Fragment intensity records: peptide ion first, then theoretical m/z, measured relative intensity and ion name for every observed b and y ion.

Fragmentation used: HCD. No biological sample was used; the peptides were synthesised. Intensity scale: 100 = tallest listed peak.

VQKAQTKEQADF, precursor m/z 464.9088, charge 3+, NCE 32
166.086 : 100 y1
228.134 : 34 b2
281.113 : 26 y2
356.229 : 2 b3
369.177 : 1 y6^2
427.266 : 9 b4
457.259 : 6 b8^2
521.288 : 5 b9^2
555.325 : 5 b5
583.296 : 8 y10^2
614.320 : 18 b11^2
647.325 : 4 y11^2
656.373 : 3 b6
737.346 : 3 y6
838.394 : 5 y7
913.510 : 2 b8
966.453 : 3 y8
1037.490 : 5 y9

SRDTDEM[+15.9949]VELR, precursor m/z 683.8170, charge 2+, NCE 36
175.119 : 45 y1
244.140 : 10 b2
288.203 : 100 y2
359.167 : 16 b3
417.246 : 8 y3
426.164 : 4 b7^2
460.215 : 3 b4
516.314 : 9 y4
575.242 : 60 b5
663.349 : 3 y5
704.285 : 20 b6
792.392 : 8 y6
851.320 : 8 b7
907.419 : 2 y7
950.388 : 3 b8
1008.467 : 3 y8
1079.431 : 11 b9
1123.494 : 5 y9
1192.515 : 2 b10

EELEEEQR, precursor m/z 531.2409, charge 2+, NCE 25
175.119 : 13 y1
259.092 : 46 b2
303.178 : 24 y2
345.656 : 4 y5^2
372.177 : 14 b3
402.198 : 42 y6^2
432.220 : 41 y3
466.720 : 1 y7^2
501.219 : 4 b4
561.263 : 100 y4
690.305 : 89 y5
759.304 : 1 b6
803.389 : 65 y6
932.432 : 2 y7

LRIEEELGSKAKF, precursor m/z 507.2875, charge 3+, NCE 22
166.086 : 66 y1
270.192 : 2 b2
290.676 : 8 y5^2
294.181 : 4 y2
319.187 : 30 y6^2
321.184 : 6 b5^2
365.218 : 7 y3
375.729 : 100 y7^2
385.706 : 31 b6^2
440.250 : 17 y8^2
442.248 : 15 b7^2
470.759 : 6 b8^2
493.313 : 2 y4
504.772 : 8 y9^2
512.319 : 10 b4
514.275 : 3 b9^2
578.322 : 5 b10^2
580.345 : 15 y5
613.841 : 12 b11^2
625.835 : 4 y11^2
637.367 : 77 y6
641.362 : 27 b5
677.888 : 96 b12^2
750.451 : 14 y7
770.404 : 100 b6
883.488 : 8 b7
940.510 : 3 b8
1027.542 : 3 b9